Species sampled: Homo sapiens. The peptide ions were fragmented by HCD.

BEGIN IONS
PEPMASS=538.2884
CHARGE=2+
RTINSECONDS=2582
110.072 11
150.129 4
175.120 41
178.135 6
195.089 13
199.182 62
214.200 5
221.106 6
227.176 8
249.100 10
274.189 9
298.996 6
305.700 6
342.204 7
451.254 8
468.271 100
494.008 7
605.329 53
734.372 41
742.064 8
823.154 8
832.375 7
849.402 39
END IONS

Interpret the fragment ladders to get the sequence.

With m/z 538.2884 and charge 2+, the precursor has a neutral mass of 1074.562 Da.

The y ladder begins at 19.018 (water plus a proton) and is read from the C-terminus:
y1 175.120: +156.102 = R
y2 274.189: +99.069 = V
y4 468.271: +194.082 = a gap that may be G + H (this step gives no order)
y5 605.329: +137.058 = H
y6 734.372: +129.043 = E
y7 849.402: +115.030 = D
From the last y ion up to MH+: 226.17 = a gap consistent with L/I + L/I

Stepping through the b ions from the N-terminus, beginning from a proton (1.007):
b2 227.176: +226.169 = a gap consistent with L/I + L/I
b3 342.204: +115.028 = D

Together the steps give [226.169]DEH[194.082]VR, with each open stretch written as its mass.

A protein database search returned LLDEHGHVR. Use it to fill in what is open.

The gap of 226.169 is LL, calculated 226.168.
The gap of 194.082 is GH, calculated 194.080.
The peptide's calculated mass is 1074.557 Da.

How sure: almost certain
Peaks accounted for: 468.271 = y4 | 199.182 = a2 | 605.329 = y5 | 175.120 = y1 | 734.372 = y6 | 849.402 = y7 | 195.089 = internal-HG | 110.072 = imm. H | 274.189 = y2 | 227.176 = b2 | 342.204 = b3 | 832.375 = y7-NH3